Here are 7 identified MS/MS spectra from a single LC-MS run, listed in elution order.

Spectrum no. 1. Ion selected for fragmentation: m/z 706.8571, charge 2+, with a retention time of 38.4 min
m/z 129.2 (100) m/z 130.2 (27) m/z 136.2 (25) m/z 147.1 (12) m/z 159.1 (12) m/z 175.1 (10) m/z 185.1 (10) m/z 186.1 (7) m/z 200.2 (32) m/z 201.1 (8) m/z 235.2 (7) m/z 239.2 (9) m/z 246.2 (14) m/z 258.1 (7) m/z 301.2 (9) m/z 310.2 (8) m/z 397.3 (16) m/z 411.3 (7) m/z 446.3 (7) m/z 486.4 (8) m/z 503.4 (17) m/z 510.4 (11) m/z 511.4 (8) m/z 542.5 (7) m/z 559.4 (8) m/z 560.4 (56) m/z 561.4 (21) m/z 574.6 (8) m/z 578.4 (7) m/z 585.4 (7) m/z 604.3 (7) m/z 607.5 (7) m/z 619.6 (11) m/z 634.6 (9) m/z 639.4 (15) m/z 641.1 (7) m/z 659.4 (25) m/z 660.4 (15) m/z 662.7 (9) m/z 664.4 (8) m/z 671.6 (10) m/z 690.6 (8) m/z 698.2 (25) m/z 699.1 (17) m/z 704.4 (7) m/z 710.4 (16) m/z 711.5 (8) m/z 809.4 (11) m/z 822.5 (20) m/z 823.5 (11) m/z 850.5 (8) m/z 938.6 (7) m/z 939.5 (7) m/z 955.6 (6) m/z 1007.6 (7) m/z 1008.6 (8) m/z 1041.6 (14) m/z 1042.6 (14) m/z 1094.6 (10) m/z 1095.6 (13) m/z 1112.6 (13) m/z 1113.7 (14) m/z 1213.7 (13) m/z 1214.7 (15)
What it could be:
  AKTACEVAEISYK (90%)
Labelled peaks: 147.1 = y1; 310.2 = y2; 397.3 = y3; 510.4 = y4; 639.4 = y5; 710.4 = y6; 809.4 = y7; 938.6 = y8; 1041.6 = y9; 1112.6 = y10; 1213.7 = y11; 607.5 = y11(2+); 671.6 = y12(2+); 200.2 = b2; 301.2 = b3; 604.3 = b6; 129.2 = y1-18; 1094.6 = y10-18; 1095.6 = y10-17; 698.2 = p-18(2+); 136.2 = imm Y; 711.5 = y6 iso1

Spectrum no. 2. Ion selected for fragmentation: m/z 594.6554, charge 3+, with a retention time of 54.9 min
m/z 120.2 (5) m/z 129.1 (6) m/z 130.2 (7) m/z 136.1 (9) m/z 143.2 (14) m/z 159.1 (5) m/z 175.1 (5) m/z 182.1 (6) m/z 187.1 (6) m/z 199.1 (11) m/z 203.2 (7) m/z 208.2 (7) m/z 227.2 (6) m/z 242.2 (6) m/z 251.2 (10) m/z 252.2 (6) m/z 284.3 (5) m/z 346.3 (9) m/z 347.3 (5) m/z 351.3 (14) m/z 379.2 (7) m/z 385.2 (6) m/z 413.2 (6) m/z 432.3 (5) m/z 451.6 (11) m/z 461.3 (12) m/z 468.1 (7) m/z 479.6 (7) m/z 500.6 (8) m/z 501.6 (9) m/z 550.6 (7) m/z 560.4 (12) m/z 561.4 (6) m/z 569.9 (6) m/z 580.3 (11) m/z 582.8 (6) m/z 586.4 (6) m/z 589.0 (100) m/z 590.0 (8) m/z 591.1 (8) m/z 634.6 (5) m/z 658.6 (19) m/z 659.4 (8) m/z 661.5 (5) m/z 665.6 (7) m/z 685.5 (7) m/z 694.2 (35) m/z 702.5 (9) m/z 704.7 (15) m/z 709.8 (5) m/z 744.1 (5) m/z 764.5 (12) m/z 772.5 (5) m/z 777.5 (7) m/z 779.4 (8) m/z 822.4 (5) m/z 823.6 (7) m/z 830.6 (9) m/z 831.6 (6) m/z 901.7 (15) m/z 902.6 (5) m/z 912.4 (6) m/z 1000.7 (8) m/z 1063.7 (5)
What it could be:
  QPAVAESVVAQIKDGNR (99%)
Theoretical neutral mass: 1780.9432 Da; Bond coverage: 10 of 16
Labelled peaks: 346.3 = y3; 461.3 = y4; 702.5 = y6; 830.6 = y7; 901.7 = y8; 451.6 = y8(2+); 1000.7 = y9; 550.6 = y10(2+); 658.6 = y12(2+); 694.2 = y13(2+); 779.4 = y15(2+); 661.5 = b13(2+); 208.2 = b2-18; 764.5 = b8-18; 432.3 = b9-18(2+); 589.0 = p-18(3+); 831.6 = y7 iso1; 902.6 = y8 iso1

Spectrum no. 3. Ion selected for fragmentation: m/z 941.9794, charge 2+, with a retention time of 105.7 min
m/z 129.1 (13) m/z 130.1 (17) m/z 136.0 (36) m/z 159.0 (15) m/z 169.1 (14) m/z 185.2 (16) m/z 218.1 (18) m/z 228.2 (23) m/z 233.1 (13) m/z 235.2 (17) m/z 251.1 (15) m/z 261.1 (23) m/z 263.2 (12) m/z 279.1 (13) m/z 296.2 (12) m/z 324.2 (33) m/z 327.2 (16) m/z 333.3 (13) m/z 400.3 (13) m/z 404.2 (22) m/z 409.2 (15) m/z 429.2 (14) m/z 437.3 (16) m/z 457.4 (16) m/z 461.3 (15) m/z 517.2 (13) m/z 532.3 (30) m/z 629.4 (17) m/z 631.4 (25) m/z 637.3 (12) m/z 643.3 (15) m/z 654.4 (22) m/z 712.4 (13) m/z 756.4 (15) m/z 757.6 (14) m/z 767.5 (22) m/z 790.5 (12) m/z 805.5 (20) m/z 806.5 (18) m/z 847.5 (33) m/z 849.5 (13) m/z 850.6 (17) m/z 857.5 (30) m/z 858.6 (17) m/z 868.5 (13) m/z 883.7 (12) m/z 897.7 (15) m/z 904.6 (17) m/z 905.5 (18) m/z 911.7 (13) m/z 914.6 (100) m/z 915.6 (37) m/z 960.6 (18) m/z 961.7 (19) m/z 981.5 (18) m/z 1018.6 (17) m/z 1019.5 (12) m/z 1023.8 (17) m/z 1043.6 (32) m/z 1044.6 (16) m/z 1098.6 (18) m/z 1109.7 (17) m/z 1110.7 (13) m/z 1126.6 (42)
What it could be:
  [-17.0265]-QIVLNCGEEPSVVANTVK (90%)
Labelled peaks: 461.3 = y4; 532.3 = y5; 631.4 = y6; 914.6 = y9; 1043.6 = y10; 324.2 = b3; 437.3 = b4; 654.4 = b6; 129.1 = y1-18; 130.1 = y1-17; 228.2 = y2-18; 712.4 = y7-18; 637.3 = b6-17; 296.2 = a3; 409.2 = a4; 915.6 = y9 iso1; 1044.6 = y10 iso1

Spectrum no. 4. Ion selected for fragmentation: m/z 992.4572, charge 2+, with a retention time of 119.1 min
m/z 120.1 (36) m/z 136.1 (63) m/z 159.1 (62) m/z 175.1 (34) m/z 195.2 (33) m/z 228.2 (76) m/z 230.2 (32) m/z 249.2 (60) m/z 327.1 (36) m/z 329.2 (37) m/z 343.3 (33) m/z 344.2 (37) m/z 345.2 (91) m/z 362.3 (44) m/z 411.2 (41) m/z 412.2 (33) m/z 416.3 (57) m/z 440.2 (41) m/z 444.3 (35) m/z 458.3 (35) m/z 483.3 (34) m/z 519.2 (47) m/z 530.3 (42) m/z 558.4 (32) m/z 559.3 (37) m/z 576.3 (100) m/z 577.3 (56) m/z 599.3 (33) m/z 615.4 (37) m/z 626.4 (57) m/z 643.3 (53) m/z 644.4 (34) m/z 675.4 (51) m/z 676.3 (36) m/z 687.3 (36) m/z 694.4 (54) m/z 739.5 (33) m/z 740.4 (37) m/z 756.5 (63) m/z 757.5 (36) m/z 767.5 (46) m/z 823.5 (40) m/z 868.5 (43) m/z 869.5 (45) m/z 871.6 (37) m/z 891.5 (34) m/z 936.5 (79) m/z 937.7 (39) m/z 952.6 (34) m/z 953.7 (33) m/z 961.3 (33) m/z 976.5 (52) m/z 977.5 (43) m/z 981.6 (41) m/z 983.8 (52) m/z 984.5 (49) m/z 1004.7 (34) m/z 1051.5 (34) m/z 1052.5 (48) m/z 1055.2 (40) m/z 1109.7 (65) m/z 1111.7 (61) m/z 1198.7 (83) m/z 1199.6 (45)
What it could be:
  TGADVGWVFDLEGEEGFR (99%)
Theoretical neutral mass: 1982.9010 Da; Bond coverage: 10 of 17
Labelled peaks: 175.1 = y1; 694.4 = y6; 823.5 = y7; 936.5 = y8; 1051.5 = y9; 1198.7 = y10; 230.2 = b3; 345.2 = b4; 444.3 = b5; 687.3 = b7; 327.1 = b4-18; 483.3 = b6-18; 983.8 = p-18(2+); 120.1 = imm F; 937.7 = y8 iso1; 1199.6 = y10 iso1

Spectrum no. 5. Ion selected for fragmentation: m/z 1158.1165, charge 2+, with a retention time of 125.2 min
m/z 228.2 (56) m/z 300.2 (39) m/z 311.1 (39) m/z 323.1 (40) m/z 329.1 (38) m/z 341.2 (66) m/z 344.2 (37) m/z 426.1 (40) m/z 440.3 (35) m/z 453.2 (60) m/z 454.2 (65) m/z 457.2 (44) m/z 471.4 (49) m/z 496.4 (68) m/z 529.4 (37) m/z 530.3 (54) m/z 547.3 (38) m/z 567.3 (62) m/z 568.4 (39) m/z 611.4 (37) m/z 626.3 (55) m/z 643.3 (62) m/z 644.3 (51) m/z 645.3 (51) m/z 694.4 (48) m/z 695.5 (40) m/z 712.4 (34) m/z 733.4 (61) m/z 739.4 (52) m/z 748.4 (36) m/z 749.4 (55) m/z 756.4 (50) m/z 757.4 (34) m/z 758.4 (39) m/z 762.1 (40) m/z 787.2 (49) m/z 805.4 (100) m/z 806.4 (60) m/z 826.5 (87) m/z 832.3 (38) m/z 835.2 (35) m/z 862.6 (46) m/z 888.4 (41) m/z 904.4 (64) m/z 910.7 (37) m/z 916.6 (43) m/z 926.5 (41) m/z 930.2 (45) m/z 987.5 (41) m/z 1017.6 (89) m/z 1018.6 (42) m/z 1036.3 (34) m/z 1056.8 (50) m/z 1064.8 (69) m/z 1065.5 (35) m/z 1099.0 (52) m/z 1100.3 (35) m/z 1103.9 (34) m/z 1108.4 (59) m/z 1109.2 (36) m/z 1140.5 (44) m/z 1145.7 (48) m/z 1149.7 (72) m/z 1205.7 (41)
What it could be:
  QQTILQMVIDQGQVSVTDLAK (90%)
Theoretical neutral mass: 2314.2202 Da; Bond coverage: 6 of 20
Labelled peaks: 547.3 = y5; 733.4 = y7; 1017.6 = y10; 1145.7 = y11; 471.4 = b4; 712.4 = b6; 453.2 = b4-18; 694.4 = b6-18; 1018.6 = y10 iso1

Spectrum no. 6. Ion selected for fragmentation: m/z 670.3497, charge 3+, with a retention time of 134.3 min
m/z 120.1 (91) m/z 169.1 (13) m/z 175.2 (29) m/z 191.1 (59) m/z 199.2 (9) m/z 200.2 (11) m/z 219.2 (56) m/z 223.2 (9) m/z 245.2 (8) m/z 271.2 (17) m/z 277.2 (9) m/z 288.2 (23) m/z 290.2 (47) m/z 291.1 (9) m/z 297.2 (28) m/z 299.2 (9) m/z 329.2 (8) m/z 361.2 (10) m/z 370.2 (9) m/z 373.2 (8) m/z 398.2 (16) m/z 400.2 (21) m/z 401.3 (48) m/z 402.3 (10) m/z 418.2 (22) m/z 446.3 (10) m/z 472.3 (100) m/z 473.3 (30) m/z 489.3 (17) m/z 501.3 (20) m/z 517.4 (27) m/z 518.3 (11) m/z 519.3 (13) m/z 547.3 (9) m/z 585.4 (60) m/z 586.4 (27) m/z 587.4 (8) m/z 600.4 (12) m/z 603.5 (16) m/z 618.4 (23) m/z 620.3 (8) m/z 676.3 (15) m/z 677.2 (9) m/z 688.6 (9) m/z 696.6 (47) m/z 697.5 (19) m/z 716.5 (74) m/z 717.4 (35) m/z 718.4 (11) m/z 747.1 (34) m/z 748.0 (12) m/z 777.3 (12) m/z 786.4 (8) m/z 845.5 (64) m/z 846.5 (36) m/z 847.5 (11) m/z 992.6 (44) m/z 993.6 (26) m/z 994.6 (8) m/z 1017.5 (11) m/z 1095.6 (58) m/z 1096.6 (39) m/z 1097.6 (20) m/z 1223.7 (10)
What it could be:
  AFAAGVTPAQCFEMLALIR (90%)
Labelled peaks: 175.2 = y1; 288.2 = y2; 401.3 = y3; 472.3 = y4; 585.4 = y5; 716.5 = y6; 845.5 = y7; 992.6 = y8; 1095.6 = y9; 1223.7 = y10; 696.6 = y12(2+); 747.1 = y13(2+); 219.2 = b2; 290.2 = b3; 361.2 = b4; 418.2 = b5; 517.4 = b6; 618.4 = b7; 786.4 = b9; 1017.5 = b11; 271.2 = y2-17; 603.5 = y10-18(2+); 400.2 = b5-18; 600.4 = b7-18; 191.1 = a2; 120.1 = imm F; 402.3 = y3 iso1; 473.3 = y4 iso1; 518.3 = b6 iso1; 586.4 = y5 iso1; 717.4 = y6 iso1; 846.5 = y7 iso1; 993.6 = y8 iso1; 1096.6 = y9 iso1

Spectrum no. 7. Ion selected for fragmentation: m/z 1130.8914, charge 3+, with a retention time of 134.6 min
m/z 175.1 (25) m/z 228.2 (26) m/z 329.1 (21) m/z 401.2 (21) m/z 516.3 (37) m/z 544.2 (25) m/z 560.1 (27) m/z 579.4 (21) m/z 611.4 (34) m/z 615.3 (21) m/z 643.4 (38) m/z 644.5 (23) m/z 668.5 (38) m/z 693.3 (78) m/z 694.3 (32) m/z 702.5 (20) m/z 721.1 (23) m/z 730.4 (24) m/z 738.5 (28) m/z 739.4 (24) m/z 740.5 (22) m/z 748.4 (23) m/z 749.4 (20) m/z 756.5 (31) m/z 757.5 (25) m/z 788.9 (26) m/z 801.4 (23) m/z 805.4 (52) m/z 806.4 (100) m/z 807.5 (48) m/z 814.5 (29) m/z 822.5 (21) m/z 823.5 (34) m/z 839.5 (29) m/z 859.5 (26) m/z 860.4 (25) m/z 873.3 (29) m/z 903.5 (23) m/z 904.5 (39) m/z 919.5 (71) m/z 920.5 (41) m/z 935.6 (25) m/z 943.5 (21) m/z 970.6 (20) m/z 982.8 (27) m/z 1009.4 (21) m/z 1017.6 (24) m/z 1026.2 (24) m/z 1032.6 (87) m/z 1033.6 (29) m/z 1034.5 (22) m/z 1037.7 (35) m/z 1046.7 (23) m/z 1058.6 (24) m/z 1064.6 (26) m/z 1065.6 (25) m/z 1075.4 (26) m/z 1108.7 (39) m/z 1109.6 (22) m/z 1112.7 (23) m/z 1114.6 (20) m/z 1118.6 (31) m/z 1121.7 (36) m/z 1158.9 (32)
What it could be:
  MADLLDATHGYQLTDVAEEADVLLLNTCSIR (90%)
Labelled peaks: 175.1 = y1; 579.4 = y5; 693.3 = y6; 806.4 = y7; 919.5 = y8; 1032.6 = y9; 544.2 = b5; 730.4 = b7; 823.5 = b15(2+); 1037.7 = b19(2+); 1114.6 = y10-17; 1121.7 = b21-18(2+); 873.3 = y16(2+) or b16(2+); 694.3 = y6 iso1; 807.5 = y7 iso1; 920.5 = y8 iso1; 1033.6 = y9 iso1

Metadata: Cleavage enzyme: trypsin. Acquisition details: instrument Orbitrap Fusion, fragmentation HCD. Expect fragment mass errors of up to 0.5 m/z.